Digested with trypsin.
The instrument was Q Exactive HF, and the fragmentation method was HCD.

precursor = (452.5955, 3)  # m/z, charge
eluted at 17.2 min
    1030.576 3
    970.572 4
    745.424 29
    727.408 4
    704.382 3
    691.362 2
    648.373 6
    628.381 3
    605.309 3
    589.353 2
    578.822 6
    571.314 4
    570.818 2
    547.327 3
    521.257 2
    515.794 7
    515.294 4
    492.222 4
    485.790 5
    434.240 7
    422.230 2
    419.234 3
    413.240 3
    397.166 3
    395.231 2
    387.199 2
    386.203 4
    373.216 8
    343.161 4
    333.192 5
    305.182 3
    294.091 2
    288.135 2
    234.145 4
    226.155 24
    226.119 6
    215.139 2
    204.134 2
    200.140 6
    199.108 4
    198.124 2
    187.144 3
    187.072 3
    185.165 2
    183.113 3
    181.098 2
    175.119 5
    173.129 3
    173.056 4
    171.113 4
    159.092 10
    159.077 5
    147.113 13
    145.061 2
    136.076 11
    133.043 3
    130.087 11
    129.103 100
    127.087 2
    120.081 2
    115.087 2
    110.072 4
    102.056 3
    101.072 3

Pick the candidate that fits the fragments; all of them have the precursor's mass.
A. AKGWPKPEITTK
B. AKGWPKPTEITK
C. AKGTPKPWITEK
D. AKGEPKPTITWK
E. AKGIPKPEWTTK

Candidate D, AKGEPKPTITWK.

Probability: 0.99
Marked peaks: imm. E (102.056), y1-18 (129.103), y1-17 (130.087), y1 (147.113), imm. W (159.092), b2-17 (183.113), b2 (200.140), y2 (333.192), y6^2+ (373.216), b4 (386.203), internal-PTIT (413.240), y3 (434.240), y8^2+ (485.790), y4 (547.327), y10^2+ (578.822), y5 (648.373), y6-18 (727.408), y6 (745.424), y8 (970.572)